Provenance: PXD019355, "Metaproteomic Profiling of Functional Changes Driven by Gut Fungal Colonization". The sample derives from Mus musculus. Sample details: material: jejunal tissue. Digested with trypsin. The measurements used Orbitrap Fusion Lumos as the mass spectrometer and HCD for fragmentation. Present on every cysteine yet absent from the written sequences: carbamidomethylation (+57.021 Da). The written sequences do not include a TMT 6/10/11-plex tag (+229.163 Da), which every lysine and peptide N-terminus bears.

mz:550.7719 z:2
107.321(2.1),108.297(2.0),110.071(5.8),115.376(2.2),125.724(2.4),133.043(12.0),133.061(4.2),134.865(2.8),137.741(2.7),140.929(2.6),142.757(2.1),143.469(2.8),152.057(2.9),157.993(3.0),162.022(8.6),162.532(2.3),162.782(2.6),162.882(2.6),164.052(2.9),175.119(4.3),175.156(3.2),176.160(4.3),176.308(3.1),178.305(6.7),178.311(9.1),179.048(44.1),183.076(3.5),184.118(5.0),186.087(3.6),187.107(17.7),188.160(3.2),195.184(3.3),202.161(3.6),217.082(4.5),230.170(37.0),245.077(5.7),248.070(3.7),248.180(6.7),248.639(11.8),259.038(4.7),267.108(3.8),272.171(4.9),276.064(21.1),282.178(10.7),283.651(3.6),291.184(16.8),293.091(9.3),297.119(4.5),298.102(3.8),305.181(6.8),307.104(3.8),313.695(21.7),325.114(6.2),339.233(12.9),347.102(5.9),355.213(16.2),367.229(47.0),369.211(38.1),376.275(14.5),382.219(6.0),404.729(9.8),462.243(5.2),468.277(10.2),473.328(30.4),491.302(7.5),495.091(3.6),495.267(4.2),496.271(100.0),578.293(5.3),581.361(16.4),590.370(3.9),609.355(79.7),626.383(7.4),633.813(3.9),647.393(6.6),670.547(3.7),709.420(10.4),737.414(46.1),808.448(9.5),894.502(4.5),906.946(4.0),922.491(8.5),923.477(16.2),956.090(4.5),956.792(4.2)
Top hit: HELQANC
Confidence: almost certain, 98%
Error: +0.8 ppm; Intensity explained: 58%; Cleavages seen: 6 of 6; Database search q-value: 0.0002; Organism: Mus musculus; Cleavage: one end was not made by the enzyme
Ions assigned:
- imm H, 110.071
- imm C(cam), 133.043
- y1, 179.048
- int(AN), 186.087
- cleaved tag, 230.170
- y2-NH3, 276.064
- y2, 293.091
- a1, 339.233
- y3-NH3, 347.102
- b1, 367.229
- b4++, 369.211
- b5++, 404.729
- a2, 468.277
- b2, 496.271
- a3, 581.361
- b3, 609.355
- a4, 709.420
- b4, 737.414
- b5, 808.448
- a6, 894.502
- b6, 922.491